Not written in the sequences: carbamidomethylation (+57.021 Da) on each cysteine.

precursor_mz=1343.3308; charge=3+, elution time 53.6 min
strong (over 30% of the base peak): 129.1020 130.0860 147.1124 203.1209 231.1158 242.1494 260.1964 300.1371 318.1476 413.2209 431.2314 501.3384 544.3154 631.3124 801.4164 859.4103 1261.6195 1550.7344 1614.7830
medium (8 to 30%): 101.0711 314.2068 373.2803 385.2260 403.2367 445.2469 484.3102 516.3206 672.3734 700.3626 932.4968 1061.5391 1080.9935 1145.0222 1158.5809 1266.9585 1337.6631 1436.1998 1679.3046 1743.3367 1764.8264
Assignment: MVSLLQEKNDLQLQVQAEQDNLNDAEERCDQLIK (0.99)
Molecular formula: C167H279N49O62S2
Calculated mass: 4026.9627 Da
Error: +2.0 ppm
Matched intensity: 83%
Cleavages seen: 18 of 33
Species: Homo sapiens
Observed mass: 4026.971 Da
Fragment annotation:
101.0711,imm(Q)
129.1020,y1-H2O
130.0860,y1-NH3
147.1124,y1
203.1209,a2
231.1158,b2
242.1494,int(LQ)
260.1964,y2
300.1371,b3-H2O
314.2068,int(SLL)
318.1476,b3
373.2803,y3
403.2367,a4
413.2209,b4-H2O
431.2314,b4
484.3102,y4-NH3
501.3384,y4
516.3206,a5
544.3154,b5
631.3124,y10^2
672.3734,b6
700.3626,b12^2
801.4164,b7
859.4103,y14^2
932.4968,y7
1061.5391,y8
1080.9935,y18^2
1145.0222,y19^2
1158.5809,b10
1261.6195,y10

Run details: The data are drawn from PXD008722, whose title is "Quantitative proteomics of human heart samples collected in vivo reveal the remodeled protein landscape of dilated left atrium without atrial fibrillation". The sample was obtained from Homo sapiens. Cleavage enzyme: trypsin. MS2 spectra: HCD, acquired on Q Exactive.